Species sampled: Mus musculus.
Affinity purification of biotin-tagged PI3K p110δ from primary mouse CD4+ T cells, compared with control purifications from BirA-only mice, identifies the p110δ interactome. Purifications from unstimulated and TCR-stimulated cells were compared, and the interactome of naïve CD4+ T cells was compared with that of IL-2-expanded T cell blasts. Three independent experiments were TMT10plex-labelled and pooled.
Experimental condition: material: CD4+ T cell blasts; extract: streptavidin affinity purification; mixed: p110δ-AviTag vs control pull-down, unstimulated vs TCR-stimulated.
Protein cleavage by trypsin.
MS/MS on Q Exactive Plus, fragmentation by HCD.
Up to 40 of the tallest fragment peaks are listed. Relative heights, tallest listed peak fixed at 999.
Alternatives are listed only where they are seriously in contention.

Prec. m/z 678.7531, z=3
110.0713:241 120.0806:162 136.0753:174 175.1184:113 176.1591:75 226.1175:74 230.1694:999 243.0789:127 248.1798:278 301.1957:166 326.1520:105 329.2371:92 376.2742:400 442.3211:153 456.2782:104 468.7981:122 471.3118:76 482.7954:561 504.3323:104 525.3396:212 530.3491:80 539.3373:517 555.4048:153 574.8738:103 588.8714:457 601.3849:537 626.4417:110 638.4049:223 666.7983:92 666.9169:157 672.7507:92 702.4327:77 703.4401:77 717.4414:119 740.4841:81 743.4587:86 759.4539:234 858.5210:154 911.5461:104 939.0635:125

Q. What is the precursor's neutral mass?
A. Take the m/z, subtract 1.00728, multiply what remains by 3, and you get 2033.237 Da.

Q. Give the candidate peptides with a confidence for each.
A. [TMT6plex]-TFK[TMT6plex]EIVVGTPQK[TMT6plex], confident

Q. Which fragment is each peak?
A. Imm-F (120.0806), PQ internal (226.1175), tag ion (230.1694), y3^2+ (301.1957), y1 (376.2742), b4^2+ (482.7954), y2 (504.3323), b5^2+ (539.3373), b6^2+ (588.8714), y3 (601.3849), b7^2+ (638.4049), b8^2+ (666.9169), parent-H2O^3+ (672.7507), y4 (702.4327), b9^2+ (717.4414), y5 (759.4539), y6 (858.5210)